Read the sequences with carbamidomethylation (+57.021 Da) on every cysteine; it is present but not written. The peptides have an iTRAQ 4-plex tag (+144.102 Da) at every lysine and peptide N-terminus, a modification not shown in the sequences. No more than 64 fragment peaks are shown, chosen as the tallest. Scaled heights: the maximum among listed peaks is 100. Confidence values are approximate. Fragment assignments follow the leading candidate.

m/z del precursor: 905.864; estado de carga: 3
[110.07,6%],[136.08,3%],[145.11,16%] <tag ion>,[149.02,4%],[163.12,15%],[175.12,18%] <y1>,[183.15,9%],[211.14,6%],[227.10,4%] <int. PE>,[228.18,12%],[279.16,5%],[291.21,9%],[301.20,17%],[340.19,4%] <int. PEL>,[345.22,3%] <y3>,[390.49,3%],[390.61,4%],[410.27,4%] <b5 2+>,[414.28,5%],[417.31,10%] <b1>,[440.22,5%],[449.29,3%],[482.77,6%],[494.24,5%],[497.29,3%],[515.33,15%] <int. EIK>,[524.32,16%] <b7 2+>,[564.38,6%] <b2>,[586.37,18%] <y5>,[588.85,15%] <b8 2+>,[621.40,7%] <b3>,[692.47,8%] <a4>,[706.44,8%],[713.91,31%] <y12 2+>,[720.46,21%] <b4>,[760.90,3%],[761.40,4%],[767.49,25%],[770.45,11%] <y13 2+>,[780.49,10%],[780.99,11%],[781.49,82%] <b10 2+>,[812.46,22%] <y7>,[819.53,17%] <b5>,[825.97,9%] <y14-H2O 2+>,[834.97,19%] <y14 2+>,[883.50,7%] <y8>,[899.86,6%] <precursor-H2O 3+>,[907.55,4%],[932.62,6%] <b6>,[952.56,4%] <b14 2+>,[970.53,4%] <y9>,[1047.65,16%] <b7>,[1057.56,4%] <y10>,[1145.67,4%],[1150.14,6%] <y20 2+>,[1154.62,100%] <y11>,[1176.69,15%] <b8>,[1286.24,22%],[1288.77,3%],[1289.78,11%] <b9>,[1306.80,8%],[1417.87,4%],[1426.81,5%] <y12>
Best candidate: KFGVVLDEIKPSSAPELQAVR
ID confidence: very high, 99%
Modified residues: only the fixed ones
Calculated monoisotopic mass: 2714.5696 Da
Bonds covered: 17 of 20
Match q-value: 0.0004
Measured neutral mass: 2714.570 Da

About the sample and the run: Species of origin: Homo sapiens. Sample details: strain: HCT116; material: cells; health: colorectal cancer; itraq mix: metastatic clone (116, 117) vs non-metastatic parent clone (114, 115). The proteins had been digested by trypsin. Run on LTQ Orbitrap Velos.